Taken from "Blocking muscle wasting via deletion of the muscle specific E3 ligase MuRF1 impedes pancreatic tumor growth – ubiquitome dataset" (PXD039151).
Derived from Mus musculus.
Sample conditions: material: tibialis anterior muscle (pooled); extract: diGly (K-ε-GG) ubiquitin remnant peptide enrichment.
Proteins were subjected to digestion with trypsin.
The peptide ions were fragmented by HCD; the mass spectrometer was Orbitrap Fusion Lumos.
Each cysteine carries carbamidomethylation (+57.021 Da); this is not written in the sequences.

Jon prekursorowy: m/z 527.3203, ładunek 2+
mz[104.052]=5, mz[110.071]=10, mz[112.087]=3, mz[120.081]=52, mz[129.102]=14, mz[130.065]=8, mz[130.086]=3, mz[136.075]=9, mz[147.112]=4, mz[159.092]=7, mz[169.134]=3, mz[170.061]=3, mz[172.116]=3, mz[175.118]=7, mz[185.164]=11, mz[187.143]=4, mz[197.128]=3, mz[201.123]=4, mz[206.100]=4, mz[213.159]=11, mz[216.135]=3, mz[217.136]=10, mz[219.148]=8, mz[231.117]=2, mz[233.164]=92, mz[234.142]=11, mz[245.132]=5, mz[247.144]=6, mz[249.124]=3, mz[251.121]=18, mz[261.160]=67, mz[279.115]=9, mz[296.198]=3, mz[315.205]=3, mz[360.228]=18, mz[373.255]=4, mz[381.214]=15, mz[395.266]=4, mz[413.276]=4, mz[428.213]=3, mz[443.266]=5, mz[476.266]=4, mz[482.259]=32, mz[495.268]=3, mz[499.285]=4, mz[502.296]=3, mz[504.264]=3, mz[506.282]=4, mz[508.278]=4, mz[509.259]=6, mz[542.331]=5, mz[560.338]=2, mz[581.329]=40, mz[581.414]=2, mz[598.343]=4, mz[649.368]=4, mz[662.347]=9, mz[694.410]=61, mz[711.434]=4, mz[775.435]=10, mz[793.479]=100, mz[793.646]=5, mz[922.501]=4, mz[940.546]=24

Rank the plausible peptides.
IFVIVTFSK
Assignment confidence: 99%

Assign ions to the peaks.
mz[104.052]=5 ?, mz[110.071]=10 ?, mz[112.087]=3 ?, mz[120.081]=52 F immonium, mz[129.102]=14 y1-H2O, mz[130.065]=8 ?, mz[130.086]=3 y1-NH3, mz[136.075]=9 ?, mz[147.112]=4 y1, mz[159.092]=7 ?, mz[169.134]=3 ?, mz[170.061]=3 ?, mz[172.116]=3 ?, mz[175.118]=7 ?, mz[185.164]=11 internal VI-CO, mz[187.143]=4 ?, mz[197.128]=3 ?, mz[201.123]=4 internal VT, mz[206.100]=4 ?, mz[213.159]=11 internal VI, mz[216.135]=3 y2-H2O, mz[217.136]=10 ?, mz[219.148]=8 internal FV-CO, mz[231.117]=2 ?, mz[233.164]=92 a2, mz[234.142]=11 y2, mz[245.132]=5 ?, mz[247.144]=6 internal FV, mz[249.124]=3 internal TF, mz[251.121]=18 ?, mz[261.160]=67 b2, mz[279.115]=9 ?, mz[296.198]=3 ?, mz[315.205]=3 ?, mz[360.228]=18 b3, mz[373.255]=4 ?, mz[381.214]=15 y3, mz[395.266]=4 ?, mz[413.276]=4 internal VIVT, mz[428.213]=3 ?, mz[443.266]=5 ?, mz[476.266]=4 ?, mz[482.259]=32 y4, mz[495.268]=3 ?, mz[499.285]=4 ?, mz[502.296]=3 ?, mz[504.264]=3 ?, mz[506.282]=4 ?, mz[508.278]=4 ?, mz[509.259]=6 ?, mz[542.331]=5 ?, mz[560.338]=2 ?, mz[581.329]=40 y5, mz[581.414]=2 ?, mz[598.343]=4 ?, mz[649.368]=4 ?, mz[662.347]=9 ?, mz[694.410]=61 y6, mz[711.434]=4 ?, mz[775.435]=10 ?, mz[793.479]=100 y7, mz[793.646]=5 ?, mz[922.501]=4 ?, mz[940.546]=24 y8

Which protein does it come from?
Vacuole membrane protein 1 (Vmp1, Q99KU0), residues 306 to 314.

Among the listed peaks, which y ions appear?
y1, y2, y3, y4, y5, y6, y7 and y8.

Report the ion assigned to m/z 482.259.
That's y4 at m/z 482.259, in other words the last 4 residues (TFSK), charge 1+.

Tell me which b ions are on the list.
b2 and b3.